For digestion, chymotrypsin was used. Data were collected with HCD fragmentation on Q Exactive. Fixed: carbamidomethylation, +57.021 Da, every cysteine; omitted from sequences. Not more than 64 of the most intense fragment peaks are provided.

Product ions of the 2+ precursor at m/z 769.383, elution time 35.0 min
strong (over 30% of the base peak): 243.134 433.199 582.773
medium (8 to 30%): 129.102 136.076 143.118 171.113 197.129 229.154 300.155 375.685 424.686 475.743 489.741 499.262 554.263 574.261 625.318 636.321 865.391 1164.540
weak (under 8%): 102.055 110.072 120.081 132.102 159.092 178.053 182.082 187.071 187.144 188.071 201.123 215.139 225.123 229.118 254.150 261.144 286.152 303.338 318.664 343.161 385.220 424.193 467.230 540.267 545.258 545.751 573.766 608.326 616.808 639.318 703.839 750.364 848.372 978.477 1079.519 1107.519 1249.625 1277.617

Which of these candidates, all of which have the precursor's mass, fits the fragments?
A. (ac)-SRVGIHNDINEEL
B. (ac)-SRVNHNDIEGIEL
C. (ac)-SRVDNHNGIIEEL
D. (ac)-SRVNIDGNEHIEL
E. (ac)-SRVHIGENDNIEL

The answer is (ac)-SRVNHNDIEGIEL, option B. Ion matches (b and y): 7 for A, 19 for B, 9 for C, 10 for D and 9 for E.

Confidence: 99%
Explained peaks:
102.055 a1+
110.072 immonium H
132.102 y1+
143.118 int GI-CO
171.113 int GI
187.071 int EG
201.123 int DI-CO
229.118 int DI
243.134 y2-H2O+
261.144 y2+
286.152 b2+
300.155 int IEG
343.161 int NDI
375.685 b6++
385.220 b3+
424.193 b7-H2O++
424.686 b7-NH3++
433.199 b7++
489.741 b8++
499.262 b4+
545.258 b9-H2O++
545.751 b9-NH3++
554.263 b9++
573.766 b10-H2O++
574.261 b10-NH3++
582.773 b10++
608.326 a5+
636.321 b5+
639.318 b11++
703.839 b12++
750.364 b6+
848.372 b7-NH3+
865.391 b7+
978.477 b8+
1079.519 a9+
1107.519 b9+
1164.540 b10+
1249.625 a11+
1277.617 b11+